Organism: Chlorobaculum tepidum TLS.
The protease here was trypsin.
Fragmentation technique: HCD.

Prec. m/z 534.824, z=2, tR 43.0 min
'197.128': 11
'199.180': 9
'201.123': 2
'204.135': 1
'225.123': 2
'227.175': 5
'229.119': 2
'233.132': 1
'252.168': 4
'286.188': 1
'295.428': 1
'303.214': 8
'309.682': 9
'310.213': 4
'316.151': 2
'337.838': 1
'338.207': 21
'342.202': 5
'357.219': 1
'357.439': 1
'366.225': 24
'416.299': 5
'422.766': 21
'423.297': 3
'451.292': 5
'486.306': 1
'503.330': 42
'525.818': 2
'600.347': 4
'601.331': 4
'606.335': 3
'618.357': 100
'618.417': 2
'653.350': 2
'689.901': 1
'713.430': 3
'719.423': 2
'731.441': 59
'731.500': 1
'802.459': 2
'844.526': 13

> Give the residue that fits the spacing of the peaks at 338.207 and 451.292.
The spacing of 113.085 matches leucine or isoleucine (L/I), whose residue mass is 113.084.

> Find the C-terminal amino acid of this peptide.
R = arginine.

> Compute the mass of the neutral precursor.
The calculation (m/z − 1.00728) × 2 returns 1067.633 Da.

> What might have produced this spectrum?
- [Gln->pyro-Glu]-QILLDSIKR 0.99

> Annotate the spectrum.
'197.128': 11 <a2>
'199.180': 9 <internal-IL-CO>
'201.123': 2 <internal-SI>
'204.135': 1 <?>
'225.123': 2 <b2>
'227.175': 5 <internal-IL>
'229.119': 2 <internal-LD>
'233.132': 1 <?>
'252.168': 4 <y4²⁺>
'286.188': 1 <y2-NH3>
'295.428': 1 <?>
'303.214': 8 <y2>
'309.682': 9 <y5²⁺>
'310.213': 4 <a3>
'316.151': 2 <internal-LDS>
'337.838': 1 <?>
'338.207': 21 <b3>
'342.202': 5 <internal-LLD>
'357.219': 1 <y6-H2O²⁺>
'357.439': 1 <?>
'366.225': 24 <y6²⁺>
'416.299': 5 <y3>
'422.766': 21 <y7²⁺>
'423.297': 3 <a4>
'451.292': 5 <b4>
'486.306': 1 <y4-NH3>
'503.330': 42 <y4>
'525.818': 2 <prec-H2O²⁺>
'600.347': 4 <y5-H2O>
'601.331': 4 <y5-NH3>
'606.335': 3 <?>
'618.357': 100 <y5>
'618.417': 2 <?>
'653.350': 2 <b6>
'689.901': 1 <?>
'713.430': 3 <y6-H2O>
'719.423': 2 <?>
'731.441': 59 <y6>
'731.500': 1 <?>
'802.459': 2 <?>
'844.526': 13 <y7>

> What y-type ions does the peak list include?
y2, y3, y4, y5, y6 and y7.

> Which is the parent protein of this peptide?
inorganic diphosphatase (ppa, Q8KE67), residues 123 to 131.